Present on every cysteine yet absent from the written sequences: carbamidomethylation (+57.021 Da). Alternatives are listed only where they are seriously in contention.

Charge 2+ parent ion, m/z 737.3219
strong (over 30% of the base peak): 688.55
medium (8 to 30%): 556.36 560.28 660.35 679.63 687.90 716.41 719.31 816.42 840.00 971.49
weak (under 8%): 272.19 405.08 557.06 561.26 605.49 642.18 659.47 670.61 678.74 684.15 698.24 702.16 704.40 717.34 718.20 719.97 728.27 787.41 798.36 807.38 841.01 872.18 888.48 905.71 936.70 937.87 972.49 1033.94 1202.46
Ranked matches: {"YTAS[+79.9663]PSAGVSSNPR": "98%"}
Mods: phosphorylation on S4
Formula: C58H93N18O25P
Monoisotopic mass: 1472.6297 Da
Precursor mass error: -0.3 ppm
Intensity explained: 62%
Bonds covered: 7 of 13
Source protein: Alcohol dehydrogenase transcription factor Myb/SANT-like family protein (At2g44730, O80512)
Neutral mass: 1472.629 Da
Residues whose order the peaks leave open: Y1-T2, A3-S4, P5-S6, S10-N12, P13-R14
Identified fragments:
- 272.19: y2
- 405.08: b4-H3PO4
- 556.36: y12-H3PO4 2+
- 560.28: y5
- 561.26: y5 isotope
- 605.49: y12 2+
- 659.47: y6
- 660.35: b7-H3PO4
- 688.55: p-H3PO4 2+
- 716.41: y7
- 717.34: b8-H3PO4
- 787.41: y8
- 816.42: b9-H3PO4
- 971.49: y10
- 972.49: y10 isotope
- 1202.46: b12

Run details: Sample organism: Arabidopsis thaliana. Peptides were produced with trypsin as the protease. Instrument = LTQ Orbitrap. Fragment tolerance: 0.5 m/z.